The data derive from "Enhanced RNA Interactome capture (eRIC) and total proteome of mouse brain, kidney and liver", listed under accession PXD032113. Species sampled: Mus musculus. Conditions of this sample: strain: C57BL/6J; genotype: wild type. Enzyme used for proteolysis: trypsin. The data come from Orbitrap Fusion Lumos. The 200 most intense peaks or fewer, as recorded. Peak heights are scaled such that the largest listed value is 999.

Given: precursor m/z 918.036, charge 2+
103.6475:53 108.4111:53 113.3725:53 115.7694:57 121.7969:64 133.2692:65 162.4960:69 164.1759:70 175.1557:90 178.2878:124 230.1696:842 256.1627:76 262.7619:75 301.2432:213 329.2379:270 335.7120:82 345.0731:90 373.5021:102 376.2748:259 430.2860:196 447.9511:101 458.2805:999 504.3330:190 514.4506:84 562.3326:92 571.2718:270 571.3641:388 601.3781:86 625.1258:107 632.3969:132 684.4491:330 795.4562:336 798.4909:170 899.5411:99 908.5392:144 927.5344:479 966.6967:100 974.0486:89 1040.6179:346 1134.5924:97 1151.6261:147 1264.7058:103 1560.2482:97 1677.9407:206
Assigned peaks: 376.2748: y1, 504.3330: y2, 632.3969: y3, 795.4562: y4, 908.5392: y5, 1151.6261: y7, 1264.7058: y8, 329.2379: b1, 458.2805: b2, 571.3641: b3, 684.4491: b4, 798.4909: b5, 927.5344: b6, 1040.6179: b7, 1134.5924: y7-NH3, 301.2432: a1, 430.2860: a2, 899.5411: a6, 230.1696: cleaved tag
Proposed sequence: [TMT6plex]-VEILNELYQQK[TMT6plex]
Estimated probability: 0.99
Modified residues: a TMT 6/10/11-plex tag on the N-terminus and a TMT 6/10/11-plex tag on K11 | Bond coverage: 10 of 10 | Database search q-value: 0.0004 | From protein: Transport and Golgi organization protein 1 homolog (Mia3, Q8BI84) | Position in protein: 1547-1557 | Protein's organism: Mus musculus